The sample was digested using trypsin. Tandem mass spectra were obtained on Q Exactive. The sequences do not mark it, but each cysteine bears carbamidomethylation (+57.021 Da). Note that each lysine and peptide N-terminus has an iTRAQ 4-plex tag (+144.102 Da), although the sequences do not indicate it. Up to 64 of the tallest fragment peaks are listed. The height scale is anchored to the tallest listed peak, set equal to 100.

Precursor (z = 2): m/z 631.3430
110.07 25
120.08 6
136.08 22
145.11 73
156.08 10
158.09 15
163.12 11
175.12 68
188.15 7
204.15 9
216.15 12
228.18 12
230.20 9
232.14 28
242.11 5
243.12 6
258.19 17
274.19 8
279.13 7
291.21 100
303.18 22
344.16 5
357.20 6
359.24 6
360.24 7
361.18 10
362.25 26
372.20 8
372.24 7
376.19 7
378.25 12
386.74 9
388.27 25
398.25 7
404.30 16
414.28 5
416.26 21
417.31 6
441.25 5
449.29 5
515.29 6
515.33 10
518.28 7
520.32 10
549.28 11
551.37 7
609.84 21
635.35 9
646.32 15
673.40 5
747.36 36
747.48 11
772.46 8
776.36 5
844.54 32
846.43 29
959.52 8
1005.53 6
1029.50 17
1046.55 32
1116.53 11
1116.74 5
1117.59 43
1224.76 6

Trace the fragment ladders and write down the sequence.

The 2+ precursor at m/z 631.3430 corresponds to a neutral mass of 1260.671 Da.

y series (read from the C-terminus; start 19.018, water plus a proton):
y1 175.12: +156.10 = R
y2 232.14: +57.02 = G
y3 361.18: +129.04 = E
y(n) 646.32: +285.14 = a gap that could be E + R, or V + W
y(n) 747.36: +101.04 = T
y(n) 846.43: +99.07 = V
y(n) 959.52: +113.09 = L/I
y(n) 1046.55: +87.03 = S
Going from the last y ion to the whole peptide (MH+): 215.13 = A with the terminal +144.10

b fragments, read from the N-terminus, starting with one proton (1.007):
b1 216.15: +215.14 = A with the terminal +144.10
b2 303.18: +87.03 = S
b3 416.26: +113.08 = L/I
b4 515.33: +99.07 = V
b6 673.40: +158.07 = a gap that could be A + S, or G + T
b7 772.46: +99.06 = V

From b 673.40, y 646.32 and the neutral mass: 57.03 = G
From b 772.46, y 361.18 and the neutral mass: 129.05 = E

Peptide match ASIVTGVEEGR; calc. mass 1260.680 Da. The masses do not tell L from I, so that choice is not read from the ladders.

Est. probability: 0.99
Fragment assignments: 145.11 whole tag, 158.09 y1-NH3, 175.12 y1, 188.15 a1, 216.15 b1, 232.14 y2, 303.18 b2, 361.18 y3, 388.27 a3, 398.25 b3-H2O, 416.26 b3, 515.33 b4, 646.32 y6, 673.40 b6, 747.36 y7, 772.46 b7, 846.43 y8, 959.52 y9, 1046.55 y10